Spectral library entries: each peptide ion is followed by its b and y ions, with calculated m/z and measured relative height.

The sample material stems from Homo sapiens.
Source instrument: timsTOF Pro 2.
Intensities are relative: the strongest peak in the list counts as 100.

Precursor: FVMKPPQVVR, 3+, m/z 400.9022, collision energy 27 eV
823.515 79 = y7
695.420 53 = y6
598.367 100 = y5
501.314 38 = y4
412.261 88 = y7^2
373.256 41 = y3
348.214 49 = y6^2

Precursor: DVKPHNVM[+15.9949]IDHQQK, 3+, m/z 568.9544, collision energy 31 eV
1302.626 39 = b11
937.456 52 = b8
790.421 48 = b7
691.352 60 = b6
681.833 48 = y11^2
540.289 59 = y4
469.232 87 = b8^2
395.714 100 = b7^2

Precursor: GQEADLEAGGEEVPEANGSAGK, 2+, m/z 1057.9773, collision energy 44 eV
1285.554 15 = b13
1186.486 60 = b12
929.469 95 = y10
871.379 49 = b9
830.400 43 = y9
814.358 67 = b8
743.321 100 = b7
614.278 32 = b6

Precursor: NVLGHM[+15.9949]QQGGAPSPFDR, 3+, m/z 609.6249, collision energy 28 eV
1159.549 55 = y11
1109.516 24 = b11
1038.479 54 = b10
903.432 22 = y9
846.410 29 = y8
807.378 68 = y15^2
796.377 23 = b7
789.389 30 = y7
750.836 60 = y14^2
722.325 53 = y13^2
718.352 100 = y6
621.299 29 = y5
555.261 53 = b11^2
534.267 62 = y4
519.743 55 = b10^2
491.232 40 = b9^2
437.214 20 = y3
395.198 28 = y7^2
359.680 29 = y6^2
327.203 25 = b3

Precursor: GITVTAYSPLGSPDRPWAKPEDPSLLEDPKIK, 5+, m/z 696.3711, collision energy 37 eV
1294.690 30 = y23^2
1262.129 37 = b24^2
1166.121 51 = y20^2
1139.667 26 = y10
1042.614 26 = y9
955.582 24 = y8
842.498 88 = y7
740.898 62 = y13^2
729.414 22 = y6
706.377 33 = b7
600.372 100 = y5
570.337 45 = y10^2
543.314 35 = b6
485.345 50 = y4
472.277 43 = b5
272.160 46 = b3

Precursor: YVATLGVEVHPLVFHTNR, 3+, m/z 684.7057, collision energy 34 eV
1504.802 2 = y13
1348.712 6 = y11
1219.669 8 = y10
1120.601 7 = y9
1069.568 9 = b10
983.542 22 = y8
945.023 26 = y17^2
939.499 9 = b17^2
932.509 11 = b9
895.489 100 = y16^2
886.489 13 = y7
859.970 31 = y15^2
809.447 17 = y14^2
773.405 24 = y6
752.905 49 = y13^2
724.394 23 = y12^2
674.860 10 = y11^2
674.337 25 = y5
610.338 12 = y10^2
605.329 6 = b6
560.804 29 = y9^2
548.308 14 = b5
527.268 24 = y4
492.275 13 = y8^2
435.224 23 = b4
390.210 12 = y3
337.672 20 = y5^2
334.176 10 = b3
264.138 35 = y4^2
263.139 27 = b2

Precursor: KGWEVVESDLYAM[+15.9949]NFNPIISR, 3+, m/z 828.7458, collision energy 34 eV
1377.668 32 = b12
1306.631 34 = b11
1178.599 26 = y10
1178.568 33 = y20^2
1143.568 44 = b10
1112.043 82 = b19^2
1107.562 46 = y9
1057.017 40 = y18^2
1055.501 25 = b18^2
1030.484 34 = b9
960.526 40 = y8
950.433 35 = b16^2
915.457 23 = b8
893.427 45 = y15^2
846.483 34 = y7
828.425 78 = b7
819.877 46 = b14^2
762.856 43 = b13^2
699.415 38 = y6
689.338 18 = b12^2
600.314 30 = b5
589.803 58 = y10^2
585.372 100 = y5
554.284 42 = y9^2
375.235 39 = y3
262.151 80 = y2